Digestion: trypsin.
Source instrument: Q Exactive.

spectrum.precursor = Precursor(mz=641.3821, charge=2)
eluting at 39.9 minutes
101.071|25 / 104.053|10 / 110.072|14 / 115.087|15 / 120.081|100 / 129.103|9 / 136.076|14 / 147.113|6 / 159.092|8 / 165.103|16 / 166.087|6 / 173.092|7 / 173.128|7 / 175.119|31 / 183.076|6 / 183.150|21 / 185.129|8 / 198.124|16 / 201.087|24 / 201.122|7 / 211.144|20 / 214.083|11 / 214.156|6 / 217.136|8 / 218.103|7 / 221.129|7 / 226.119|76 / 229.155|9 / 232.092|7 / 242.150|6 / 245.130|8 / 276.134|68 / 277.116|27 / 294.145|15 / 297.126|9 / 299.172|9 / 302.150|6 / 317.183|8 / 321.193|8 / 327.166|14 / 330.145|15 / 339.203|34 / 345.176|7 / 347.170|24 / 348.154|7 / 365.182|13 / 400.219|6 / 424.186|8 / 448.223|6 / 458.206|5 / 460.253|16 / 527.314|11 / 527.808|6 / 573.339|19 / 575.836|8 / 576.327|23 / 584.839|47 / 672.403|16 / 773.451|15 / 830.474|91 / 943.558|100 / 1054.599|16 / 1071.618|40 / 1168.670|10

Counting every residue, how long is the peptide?
It contains 12 residues.

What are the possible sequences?
IPQLGTVIIGDR
Match confidence: near certain

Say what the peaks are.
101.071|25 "immonium Q" / 104.053|10 "none" / 110.072|14 "none" / 115.087|15 "none" / 120.081|100 "none" / 129.103|9 "none" / 136.076|14 "none" / 147.113|6 "none" / 159.092|8 "none" / 165.103|16 "none" / 166.087|6 "none" / 173.092|7 "none" / 173.128|7 "internal-TV-CO" / 175.119|31 "y1" / 183.076|6 "none" / 183.150|21 "a2" / 185.129|8 "none" / 198.124|16 "internal-PQ-CO" / 201.087|24 "none" / 201.122|7 "internal-TV" / 211.144|20 "b2" / 214.083|11 "none" / 214.156|6 "internal-QL-CO" / 217.136|8 "none" / 218.103|7 "none" / 221.129|7 "none" / 226.119|76 "internal-PQ" / 229.155|9 "none" / 232.092|7 "none" / 242.150|6 "internal-QL" / 245.130|8 "none" / 276.134|68 "none" / 277.116|27 "none" / 294.145|15 "none" / 297.126|9 "none" / 299.172|9 "internal-QLG" / 302.150|6 "none" / 317.183|8 "none" / 321.193|8 "b3-H2O" / 327.166|14 "none" / 330.145|15 "y3-NH3" / 339.203|34 "b3" / 345.176|7 "none" / 347.170|24 "y3" / 348.154|7 "none" / 365.182|13 "none" / 400.219|6 "internal-QLGT" / 424.186|8 "none" / 448.223|6 "none" / 458.206|5 "none" / 460.253|16 "y4" / 527.314|11 "none" / 527.808|6 "none" / 573.339|19 "y5" / 575.836|8 "y11-H2O²⁺" / 576.327|23 "y11-NH3²⁺" / 584.839|47 "y11²⁺" / 672.403|16 "y6" / 773.451|15 "y7" / 830.474|91 "y8" / 943.558|100 "y9" / 1054.599|16 "y10-NH3" / 1071.618|40 "y10" / 1168.670|10 "y11"

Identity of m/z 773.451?
The peak at m/z 773.451 belongs to y7, i.e. the last 7 residues (TVIIGDR), charge 1+.

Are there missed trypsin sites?
No missed cleavages.

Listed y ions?
y1, y3, y4, y5, y6, y7, y8, y9, y10 and y11.